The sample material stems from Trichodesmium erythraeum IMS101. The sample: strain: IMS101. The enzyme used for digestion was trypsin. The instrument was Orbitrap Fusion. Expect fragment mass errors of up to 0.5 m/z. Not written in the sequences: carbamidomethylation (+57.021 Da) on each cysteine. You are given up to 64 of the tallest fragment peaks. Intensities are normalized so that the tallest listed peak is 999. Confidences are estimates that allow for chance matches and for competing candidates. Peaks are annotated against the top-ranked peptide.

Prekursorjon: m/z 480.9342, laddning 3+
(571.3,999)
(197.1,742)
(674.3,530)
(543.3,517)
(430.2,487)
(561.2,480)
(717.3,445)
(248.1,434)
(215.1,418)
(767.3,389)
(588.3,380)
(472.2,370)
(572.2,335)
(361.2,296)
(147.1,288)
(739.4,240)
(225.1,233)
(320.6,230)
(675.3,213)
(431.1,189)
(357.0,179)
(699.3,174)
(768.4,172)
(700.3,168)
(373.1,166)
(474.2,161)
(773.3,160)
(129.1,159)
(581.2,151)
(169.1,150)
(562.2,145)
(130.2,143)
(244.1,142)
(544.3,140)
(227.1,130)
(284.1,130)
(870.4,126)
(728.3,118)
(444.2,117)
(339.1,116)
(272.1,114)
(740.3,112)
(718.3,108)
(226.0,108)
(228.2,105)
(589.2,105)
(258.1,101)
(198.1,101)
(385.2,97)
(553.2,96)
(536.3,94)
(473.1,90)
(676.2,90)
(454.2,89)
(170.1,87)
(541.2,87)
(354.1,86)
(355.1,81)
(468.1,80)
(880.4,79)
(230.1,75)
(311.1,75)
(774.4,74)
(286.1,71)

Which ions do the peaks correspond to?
[(147.1, "y1+"), (258.1, "y2-H2O+"), (286.1, "b5++"), (373.1, "y3+"), (385.2, "b3+"), (430.2, "y4+"), (431.1, "y4+ isotope"), (444.2, "a4+"), (454.2, "b4-H2O+"), (472.2, "b4+"), (473.1, "b4+ isotope"), (553.2, "b5-H2O+"), (561.2, "y5+"), (562.2, "y5+ isotope"), (571.3, "b5+"), (572.2, "b5+ isotope"), (674.3, "y6+"), (675.3, "y6+ isotope"), (767.3, "b7+"), (768.4, "b7+ isotope"), (773.3, "y7+"), (774.4, "y7+ isotope"), (870.4, "y8+"), (880.4, "b8+")]

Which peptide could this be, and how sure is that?
LRDSVPVLMGPEK
ID confidence: 99%
Alternative assignments: none